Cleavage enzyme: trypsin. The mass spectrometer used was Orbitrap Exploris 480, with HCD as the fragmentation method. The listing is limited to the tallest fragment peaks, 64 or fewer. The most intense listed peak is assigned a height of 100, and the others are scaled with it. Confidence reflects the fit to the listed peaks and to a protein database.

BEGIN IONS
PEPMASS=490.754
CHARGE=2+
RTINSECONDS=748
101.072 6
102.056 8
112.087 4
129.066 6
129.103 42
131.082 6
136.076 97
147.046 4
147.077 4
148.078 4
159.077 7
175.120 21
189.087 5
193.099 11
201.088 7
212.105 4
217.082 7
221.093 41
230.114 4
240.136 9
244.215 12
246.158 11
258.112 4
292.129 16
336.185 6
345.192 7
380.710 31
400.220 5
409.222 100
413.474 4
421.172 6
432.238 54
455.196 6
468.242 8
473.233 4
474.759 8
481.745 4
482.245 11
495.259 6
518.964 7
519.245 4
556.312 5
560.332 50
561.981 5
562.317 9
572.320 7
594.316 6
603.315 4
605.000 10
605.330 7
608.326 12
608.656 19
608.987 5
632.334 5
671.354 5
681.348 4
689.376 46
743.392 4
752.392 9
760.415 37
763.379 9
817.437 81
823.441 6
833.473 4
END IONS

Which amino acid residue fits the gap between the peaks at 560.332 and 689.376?
The gap comes to 129.044. The residue that fits is glutamate (E), residue mass 129.043.

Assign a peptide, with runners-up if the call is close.
1. YGAEKWAR: 99%

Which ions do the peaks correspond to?
y7^2 (409.222) | Imm-Y (136.076) | y7 (817.437) | y3 (432.238) | y4 (560.332) | y5 (689.376) | b2 (221.093) | y6 (760.415) | y6^2 (380.710) | y1 (175.120) | b3 (292.129) | y2 (246.158) | p-NH3^2 (482.245) | a2 (193.099) | Imm-E (102.056) | AE internal (201.088) | y5^2 (345.192) | y5-H2O^2 (336.185) | b4 (421.172) | GA internal (129.066) | GA-CO internal (101.072) | y7-H2O^2 (400.220) | p-H2O^2 (481.745) | Imm-R-NH3 (112.087) | y6-NH3 (743.392) | GAE internal (258.112)

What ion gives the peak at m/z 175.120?
The annotation at m/z 175.120 is y1, which stands for the last residue (R), charge 1+.

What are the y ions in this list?
y1, y2, y3, y4, y5, y6 and y7.